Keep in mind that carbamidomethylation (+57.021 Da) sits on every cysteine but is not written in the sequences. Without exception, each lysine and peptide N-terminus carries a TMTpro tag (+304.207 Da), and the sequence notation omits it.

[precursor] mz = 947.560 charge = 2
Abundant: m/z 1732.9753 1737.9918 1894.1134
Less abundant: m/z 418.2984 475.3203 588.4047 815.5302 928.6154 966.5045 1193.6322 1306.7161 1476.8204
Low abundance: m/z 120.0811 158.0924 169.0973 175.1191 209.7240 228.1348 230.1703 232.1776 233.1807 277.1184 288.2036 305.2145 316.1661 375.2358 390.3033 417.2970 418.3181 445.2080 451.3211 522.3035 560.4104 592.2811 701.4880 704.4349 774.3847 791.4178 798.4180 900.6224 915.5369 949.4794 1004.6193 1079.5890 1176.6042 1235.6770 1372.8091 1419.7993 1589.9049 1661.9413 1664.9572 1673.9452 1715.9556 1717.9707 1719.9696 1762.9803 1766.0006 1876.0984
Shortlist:
- LGIINIPAFEFSLR, near certain, 99%
Chemical formula: C84[13C]7H145N19[15N]2O22
Calculated mass: 1893.1049 Da
Intensity explained: 62%
From protein: Apolipoprotein B-100 (APOB, A0A9F3QUS3)
Position in protein: 2567-2580
Species: Python bivittatus
Neutral mass: 1893.105 Da
Order not shown by the fragments: P7-A8, F9-E10
Labelled peaks:
175.1191 y1
288.2036 y2
375.2358 y3
522.3035 y4
798.4180 y6
966.5045 y8
1079.5890 y9
1193.6322 y10
1306.7161 y11
1419.7993 y12
1476.8204 y13
418.2984 b1
475.3203 b2
588.4047 b3
701.4880 b4
815.5302 b5
928.6154 b6
1372.8091 b10
158.0924 y1-NH3
949.4794 y8-NH3
1176.6042 y10-NH3
390.3033 a1
560.4104 a3
900.6224 a6
1894.1134 precursor
169.0973 internal PA
228.1348 internal IN
277.1184 internal FE
316.1661 internal PAF
445.2080 internal PAFE
592.2811 internal PAFEF
120.0811 immonium F
305.2145 intact tag

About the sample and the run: The sample under study is from Python bivittatus. Proteolysis was carried out with trypsin. Instrument for these spectra: Q Exactive HF-X. Fragment m/z values are singly charged equivalents where a charge could be assigned, and as recorded otherwise.